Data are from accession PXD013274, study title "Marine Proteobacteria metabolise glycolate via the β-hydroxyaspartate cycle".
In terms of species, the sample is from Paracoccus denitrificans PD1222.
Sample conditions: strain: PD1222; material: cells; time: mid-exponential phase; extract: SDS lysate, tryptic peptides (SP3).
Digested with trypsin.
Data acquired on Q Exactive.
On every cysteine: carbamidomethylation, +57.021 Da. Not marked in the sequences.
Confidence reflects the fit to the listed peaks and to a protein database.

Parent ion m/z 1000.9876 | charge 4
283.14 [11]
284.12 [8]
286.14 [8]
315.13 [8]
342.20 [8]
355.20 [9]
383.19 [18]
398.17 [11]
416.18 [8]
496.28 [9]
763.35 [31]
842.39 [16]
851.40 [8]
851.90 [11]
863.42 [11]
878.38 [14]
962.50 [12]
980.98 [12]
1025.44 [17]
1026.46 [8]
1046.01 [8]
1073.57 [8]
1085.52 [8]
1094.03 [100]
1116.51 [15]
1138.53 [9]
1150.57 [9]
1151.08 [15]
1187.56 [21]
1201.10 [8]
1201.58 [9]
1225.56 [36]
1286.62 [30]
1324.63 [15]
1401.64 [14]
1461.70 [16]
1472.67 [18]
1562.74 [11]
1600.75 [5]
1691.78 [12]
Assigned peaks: 284.12 -> int. PEG; 286.14 -> int. AVD; 315.13 -> int. DAQ; 342.20 -> b3; 383.19 -> int. PEGV; 496.28 -> int. PEGVI; 763.35 -> y7; 842.39 -> b16-H2O 2+; 851.40 -> b16 2+; 851.90 -> b16 2+ isotope; 878.38 -> y8; 980.98 -> y18 2+; 1025.44 -> y9; 1085.52 -> y20-NH3 2+; 1094.03 -> y20 2+; 1116.51 -> b10; 1138.53 -> y10; 1150.57 -> y21 2+; 1151.08 -> y21 2+ isotope; 1187.56 -> b11; 1201.10 -> y22 2+; 1225.56 -> y11; 1286.62 -> b12; 1324.63 -> y12; 1401.64 -> b13; 1461.70 -> y13; 1472.67 -> b14; 1562.74 -> y14; 1600.75 -> b15; 1691.78 -> y15
Putative peptide: VEITSMNHGFAVDAQTLPEGVIETHVSLFDGSNCGLR
ID confidence: very high, 99%
Mods: only the fixed ones
Molecular formula: C172H270N48O58S2
Cleavages seen: 19 of 36
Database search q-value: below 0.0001
Neutral mass: 3999.921 Da
Order not fixed by the main ion series: V1-I3, T4-F10, P18-E19, G20-I22, G31-R37